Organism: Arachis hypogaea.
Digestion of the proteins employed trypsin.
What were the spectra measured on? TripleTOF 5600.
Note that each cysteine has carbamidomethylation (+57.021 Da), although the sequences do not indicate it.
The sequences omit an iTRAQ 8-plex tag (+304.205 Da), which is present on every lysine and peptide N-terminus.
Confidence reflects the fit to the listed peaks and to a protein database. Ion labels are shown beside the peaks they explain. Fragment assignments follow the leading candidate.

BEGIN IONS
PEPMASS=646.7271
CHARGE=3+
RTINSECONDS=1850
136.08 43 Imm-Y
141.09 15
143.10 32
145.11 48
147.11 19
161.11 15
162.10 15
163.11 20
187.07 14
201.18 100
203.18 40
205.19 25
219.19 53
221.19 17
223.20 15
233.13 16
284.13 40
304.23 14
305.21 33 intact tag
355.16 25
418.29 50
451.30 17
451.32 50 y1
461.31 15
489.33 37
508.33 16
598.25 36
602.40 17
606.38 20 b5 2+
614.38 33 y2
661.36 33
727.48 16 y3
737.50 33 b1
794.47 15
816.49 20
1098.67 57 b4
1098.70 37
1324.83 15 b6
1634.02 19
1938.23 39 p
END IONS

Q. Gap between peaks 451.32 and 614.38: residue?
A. The observed gap, 163.06, agrees with the residue mass of tyrosine (Y), 163.06.

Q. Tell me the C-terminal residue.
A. K, lysine.

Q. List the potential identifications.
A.
1. KVFDLLYK (prob. 0.99)

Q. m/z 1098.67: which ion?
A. The identity of the m/z 1098.67 peak is b4: the first 4 residues (KVFD), charge 1+.

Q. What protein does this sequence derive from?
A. Calnexin homolog (Ahy_A03g012339, A0A445DT61), residues 437 to 444; the same sequence is also encoded elsewhere (other genes: 1).

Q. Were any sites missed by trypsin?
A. Number missed: 1, directly after K1.